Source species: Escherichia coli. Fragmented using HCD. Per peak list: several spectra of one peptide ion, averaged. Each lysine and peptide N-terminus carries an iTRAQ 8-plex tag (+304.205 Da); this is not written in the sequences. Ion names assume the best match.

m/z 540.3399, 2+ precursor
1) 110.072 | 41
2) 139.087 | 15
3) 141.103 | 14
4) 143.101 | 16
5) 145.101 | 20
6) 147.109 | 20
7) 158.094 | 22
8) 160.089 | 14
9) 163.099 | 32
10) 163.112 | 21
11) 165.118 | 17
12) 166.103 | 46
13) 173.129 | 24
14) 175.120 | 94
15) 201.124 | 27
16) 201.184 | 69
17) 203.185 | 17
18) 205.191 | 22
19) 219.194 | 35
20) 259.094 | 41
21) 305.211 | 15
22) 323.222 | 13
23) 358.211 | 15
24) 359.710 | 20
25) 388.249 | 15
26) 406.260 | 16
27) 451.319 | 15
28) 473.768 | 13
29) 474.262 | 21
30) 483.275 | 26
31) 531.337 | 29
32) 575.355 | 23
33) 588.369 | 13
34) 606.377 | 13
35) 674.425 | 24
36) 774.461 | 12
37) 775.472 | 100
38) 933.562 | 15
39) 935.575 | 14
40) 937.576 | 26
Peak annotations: 175.12 y1+ +R; 575.36 y5+; 674.43 y6+ +V; 406.26 b1+ +T; 606.38 b3+ +VT; 158.09 y1-NH3+; 358.21 y3-NH3+; 588.37 b3-H2O+; 531.34 p-H2O++; 305.21 whole tag
Top candidate: TVTVSLR (0.99)
Formula: C40[13C]7H86N13[15N]O14
Theoretical neutral mass: 1078.6653 Da
Matched intensity: 25%
Cleavages seen: 4 of 6
Protein: Ribonucleoside-diphosphate reductase 1 subunit beta (nrdB, P69924)
Position in protein: 182-188